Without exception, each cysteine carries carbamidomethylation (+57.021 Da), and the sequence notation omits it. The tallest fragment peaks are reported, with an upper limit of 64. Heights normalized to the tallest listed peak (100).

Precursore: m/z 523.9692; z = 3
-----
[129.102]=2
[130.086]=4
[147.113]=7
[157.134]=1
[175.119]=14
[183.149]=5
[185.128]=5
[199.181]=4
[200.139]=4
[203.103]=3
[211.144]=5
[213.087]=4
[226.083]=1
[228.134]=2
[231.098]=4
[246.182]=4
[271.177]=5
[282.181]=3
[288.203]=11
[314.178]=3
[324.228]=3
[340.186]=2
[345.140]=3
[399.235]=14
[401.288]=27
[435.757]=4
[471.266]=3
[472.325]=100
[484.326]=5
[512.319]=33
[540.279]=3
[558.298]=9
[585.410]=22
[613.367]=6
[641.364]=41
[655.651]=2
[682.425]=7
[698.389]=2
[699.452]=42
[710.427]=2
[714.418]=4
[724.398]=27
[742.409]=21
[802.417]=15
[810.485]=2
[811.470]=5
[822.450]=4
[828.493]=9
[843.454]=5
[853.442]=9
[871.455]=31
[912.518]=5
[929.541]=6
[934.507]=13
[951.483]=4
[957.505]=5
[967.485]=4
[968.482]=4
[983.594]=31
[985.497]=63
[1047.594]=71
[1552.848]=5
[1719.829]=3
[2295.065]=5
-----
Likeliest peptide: RELLETENIAILR
Confidence: 99%
Modifications: none | Theoretical neutral mass: 1568.8886 Da | Mass error: -1.8 ppm | Share of listed intensity explained: 72% | Bonds covered: 10 of 12 | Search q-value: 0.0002 | Measured neutral mass: 1568.886 Da | Order not shown by the fragments: R1-L3
Ion assignments:
- 157.134: internal IA-CO
- 175.119: y(1)
- 185.128: internal IA
- 200.139: internal NI-CO
- 203.103: internal ET-CO
- 213.087: internal ET-H2O
- 228.134: internal NI
- 231.098: internal ET
- 271.177: y(2)-NH3
- 288.203: y(2)
- 345.140: internal TEN
- 399.235: b(3)
- 401.288: y(3)
- 472.325: y(4)
- 484.326: a(4)
- 512.319: b(4)
- 585.410: y(5)
- 613.367: a(5)
- 641.364: b(5)
- 682.425: y(6)-NH3
- 699.452: y(6)
- 714.418: a(6)
- 724.398: b(6)-H2O
- 742.409: b(6)
- 810.485: y(7)-H2O
- 811.470: y(7)-NH3
- 828.493: y(7)
- 843.454: a(7)
- 853.442: b(7)-H2O
- 871.455: b(7)
- 912.518: y(8)-NH3
- 929.541: y(8)
- 957.505: a(8)
- 967.485: b(8)-H2O
- 968.482: b(8)-H2O isotope
- 985.497: b(8)

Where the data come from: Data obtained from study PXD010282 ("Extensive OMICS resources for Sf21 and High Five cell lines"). The study's record names Spodoptera frugiperda and Trichoplusia ni. Experimental condition: strain: High Five; material: cells; extract: tryptic peptides, high pH reversed-phase prefractionated; method: MaxQuant Andromeda peak list, HCD FTMS. The digestion used trypsin. Note that fragments of known charge are reported as if singly charged.